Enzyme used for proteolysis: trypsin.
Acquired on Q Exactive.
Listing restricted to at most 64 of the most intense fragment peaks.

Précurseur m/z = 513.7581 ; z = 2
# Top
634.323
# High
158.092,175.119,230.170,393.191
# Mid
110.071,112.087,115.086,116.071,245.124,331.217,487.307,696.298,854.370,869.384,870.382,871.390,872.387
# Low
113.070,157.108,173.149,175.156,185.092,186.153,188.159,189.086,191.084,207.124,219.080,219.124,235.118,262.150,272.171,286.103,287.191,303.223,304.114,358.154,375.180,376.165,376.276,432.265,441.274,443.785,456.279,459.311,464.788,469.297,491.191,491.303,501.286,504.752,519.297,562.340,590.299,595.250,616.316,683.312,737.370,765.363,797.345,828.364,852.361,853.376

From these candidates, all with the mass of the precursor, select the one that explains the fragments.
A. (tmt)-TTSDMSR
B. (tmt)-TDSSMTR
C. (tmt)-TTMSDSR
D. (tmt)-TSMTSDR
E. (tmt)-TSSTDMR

Option: A; peptide: (tmt)-TTSDMSR. Matched b and y ions: 10 for A, 3 for B, 7 for C, 4 for D and 3 for E.

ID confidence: near certain
Fragment matches: 175.119 y1, 262.150 y2, 393.191 y3, 595.250 y5, 696.298 y6, 331.217 b1, 432.265 b2, 519.297 b3, 634.323 b4, 765.363 b5, 157.108 y1-H2O, 158.092 y1-NH3, 245.124 y2-NH3, 375.180 y3-H2O, 376.165 y3-NH3, 491.191 y4-NH3, 501.286 b3-H2O, 616.316 b4-H2O, 303.223 a1, 491.303 a3, 737.370 a5, 504.752 precursor-H2O++, 189.086 internal TS, 191.084 internal MS-CO, 219.080 internal MS, 286.103 internal TSD-H2O, 304.114 internal TSD, 112.087 R-NH3 immonium, 230.170 cleaved tag